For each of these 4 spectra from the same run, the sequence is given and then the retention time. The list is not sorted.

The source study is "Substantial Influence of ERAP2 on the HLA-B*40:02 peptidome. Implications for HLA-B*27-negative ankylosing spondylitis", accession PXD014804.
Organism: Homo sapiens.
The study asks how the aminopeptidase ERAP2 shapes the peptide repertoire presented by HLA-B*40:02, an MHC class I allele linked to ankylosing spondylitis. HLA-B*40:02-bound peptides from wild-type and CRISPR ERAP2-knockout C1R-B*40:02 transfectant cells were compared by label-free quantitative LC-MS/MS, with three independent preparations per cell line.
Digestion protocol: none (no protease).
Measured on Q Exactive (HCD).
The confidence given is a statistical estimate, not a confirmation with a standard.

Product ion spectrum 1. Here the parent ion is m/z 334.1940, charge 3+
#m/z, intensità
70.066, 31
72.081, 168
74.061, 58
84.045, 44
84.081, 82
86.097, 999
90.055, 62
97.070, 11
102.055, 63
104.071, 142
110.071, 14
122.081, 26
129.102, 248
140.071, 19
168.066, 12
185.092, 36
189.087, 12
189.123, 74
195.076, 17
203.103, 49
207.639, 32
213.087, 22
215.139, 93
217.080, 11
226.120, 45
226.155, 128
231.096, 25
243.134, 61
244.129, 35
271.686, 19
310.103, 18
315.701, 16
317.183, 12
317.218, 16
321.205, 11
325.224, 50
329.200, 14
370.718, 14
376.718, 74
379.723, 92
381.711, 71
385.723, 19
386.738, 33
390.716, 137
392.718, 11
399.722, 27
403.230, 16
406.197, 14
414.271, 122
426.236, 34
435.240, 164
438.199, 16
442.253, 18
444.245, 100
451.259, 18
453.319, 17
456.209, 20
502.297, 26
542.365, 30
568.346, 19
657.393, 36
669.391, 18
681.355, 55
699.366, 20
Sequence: IETDKPKVA
Match confidence: 99%
Interpreted peaks:
m/z 90.055: y1
m/z 189.123: y2
m/z 317.218: y3
m/z 414.271: y4
m/z 207.639: y4++
m/z 542.365: y5
m/z 271.686: y5++
m/z 657.393: y6
m/z 329.200: y6++
m/z 379.723: y7++
m/z 444.245: y8++
m/z 243.134: b2
m/z 370.718: y7-H2O++
m/z 435.240: y8-H2O++
m/z 215.139: a2
m/z 189.087: internal-TD-CO
m/z 203.103: internal-ET-CO
m/z 213.087: internal-ET-H2O
m/z 217.080: internal-TD
m/z 226.155: internal-KP
m/z 231.096: internal-ET
m/z 244.129: internal-DK
m/z 325.224: internal-PKV
m/z 453.319: internal-KPKV
m/z 70.066: immonium P
m/z 72.081: immonium V
m/z 74.061: immonium T
m/z 84.045: immonium E-H2O
m/z 84.081: immonium K-NH3
m/z 86.097: immonium L/I
m/z 102.055: immonium E
Elution time: 24.4 minutes

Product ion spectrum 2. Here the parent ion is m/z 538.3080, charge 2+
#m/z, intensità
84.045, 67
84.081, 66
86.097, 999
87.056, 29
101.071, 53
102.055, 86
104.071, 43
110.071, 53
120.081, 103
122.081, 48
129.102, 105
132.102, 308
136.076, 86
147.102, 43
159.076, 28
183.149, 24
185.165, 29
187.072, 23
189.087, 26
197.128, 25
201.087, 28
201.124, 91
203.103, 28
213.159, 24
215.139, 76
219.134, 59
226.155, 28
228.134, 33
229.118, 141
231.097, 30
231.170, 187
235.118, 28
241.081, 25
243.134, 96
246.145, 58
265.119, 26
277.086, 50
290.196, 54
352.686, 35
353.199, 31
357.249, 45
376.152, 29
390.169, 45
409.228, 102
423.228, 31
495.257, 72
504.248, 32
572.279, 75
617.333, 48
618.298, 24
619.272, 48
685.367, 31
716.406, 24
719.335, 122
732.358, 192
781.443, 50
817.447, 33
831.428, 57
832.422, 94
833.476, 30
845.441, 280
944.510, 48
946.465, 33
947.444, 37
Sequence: VEM(+15.99)KDIIVL
Match confidence: 95%
Interpreted peaks:
m/z 132.102: y1
m/z 231.170: y2
m/z 229.118: b2
m/z 376.152: b3
m/z 504.248: b4
m/z 619.272: b5
m/z 732.358: b6
m/z 845.441: b7
m/z 423.228: b7++
m/z 944.510: b8
m/z 213.159: y2-H2O
m/z 781.443: b7-CH4SO
m/z 201.124: a2
m/z 817.447: a7
m/z 277.086: internal-EM(+15.99)
m/z 84.045: immonium E-H2O
m/z 84.081: immonium K-NH3
m/z 86.097: immonium L/I
m/z 102.055: immonium E
Elution time: 71.9 minutes

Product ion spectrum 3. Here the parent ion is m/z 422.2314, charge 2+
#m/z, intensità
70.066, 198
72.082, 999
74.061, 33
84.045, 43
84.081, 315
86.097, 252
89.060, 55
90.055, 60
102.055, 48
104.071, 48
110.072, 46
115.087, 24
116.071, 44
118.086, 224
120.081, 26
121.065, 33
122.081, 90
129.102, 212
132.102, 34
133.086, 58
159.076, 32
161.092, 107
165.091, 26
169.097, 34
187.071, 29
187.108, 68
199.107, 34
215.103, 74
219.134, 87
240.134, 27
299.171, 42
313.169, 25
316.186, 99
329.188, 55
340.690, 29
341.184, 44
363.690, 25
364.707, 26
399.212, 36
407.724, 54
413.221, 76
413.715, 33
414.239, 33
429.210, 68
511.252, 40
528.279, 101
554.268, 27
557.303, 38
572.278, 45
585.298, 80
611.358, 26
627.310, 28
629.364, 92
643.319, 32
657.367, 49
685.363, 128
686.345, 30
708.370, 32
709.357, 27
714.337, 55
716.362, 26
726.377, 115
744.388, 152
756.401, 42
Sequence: VDKNAPTV
Match confidence: 98%
Interpreted peaks:
m/z 118.086: y1
m/z 219.134: y2
m/z 316.186: y3
m/z 629.364: y6
m/z 744.388: y7
m/z 215.103: b2
m/z 528.279: b5
m/z 313.169: b6++
m/z 726.377: b7
m/z 363.690: b7++
m/z 511.252: b5-NH3
m/z 708.370: b7-H2O
m/z 709.357: b7-NH3
m/z 187.108: a2
m/z 413.715: precursor-NH3++
m/z 169.097: internal-AP
m/z 199.107: internal-PT
m/z 429.210: internal-DKNA
m/z 70.066: immonium P
m/z 72.082: immonium V
m/z 74.061: immonium T
m/z 84.081: immonium K-NH3
Elution time: 27.5 minutes

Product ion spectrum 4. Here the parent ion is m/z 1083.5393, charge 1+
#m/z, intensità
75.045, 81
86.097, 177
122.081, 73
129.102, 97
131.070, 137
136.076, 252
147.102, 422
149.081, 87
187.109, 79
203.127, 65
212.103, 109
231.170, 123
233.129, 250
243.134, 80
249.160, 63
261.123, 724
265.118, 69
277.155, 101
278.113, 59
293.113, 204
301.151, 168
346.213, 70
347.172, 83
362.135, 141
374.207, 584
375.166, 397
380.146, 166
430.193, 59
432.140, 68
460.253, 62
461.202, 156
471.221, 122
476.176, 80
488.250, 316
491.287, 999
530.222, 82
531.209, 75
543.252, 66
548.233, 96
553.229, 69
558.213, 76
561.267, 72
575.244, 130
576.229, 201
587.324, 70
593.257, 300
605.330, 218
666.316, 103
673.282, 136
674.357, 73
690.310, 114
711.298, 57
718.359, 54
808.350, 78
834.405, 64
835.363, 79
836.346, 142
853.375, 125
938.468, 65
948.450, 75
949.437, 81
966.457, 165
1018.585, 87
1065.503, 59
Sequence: YESVNPYIV
Match confidence: 99%
Interpreted peaks:
m/z 231.170: y2
m/z 491.287: y4
m/z 605.330: y5
m/z 293.113: b2
m/z 380.146: b3
m/z 593.257: b5
m/z 690.310: b6
m/z 853.375: b7
m/z 966.457: b8
m/z 461.202: b4-H2O
m/z 575.244: b5-H2O
m/z 576.229: b5-NH3
m/z 673.282: b6-NH3
m/z 835.363: b7-H2O
m/z 836.346: b7-NH3
m/z 948.450: b8-H2O
m/z 949.437: b8-NH3
m/z 265.118: a2
m/z 938.468: a8
m/z 187.109: internal-SV
m/z 212.103: internal-NP
m/z 233.129: internal-PY-CO
m/z 249.160: internal-YI-CO
m/z 261.123: internal-PY
m/z 277.155: internal-YI
m/z 301.151: internal-SVN
m/z 374.207: internal-PYI
m/z 375.166: internal-NPY
m/z 430.193: internal-ESVN
m/z 488.250: internal-NPYI
m/z 86.097: immonium L/I
m/z 136.076: immonium Y
Elution time: 76.2 minutes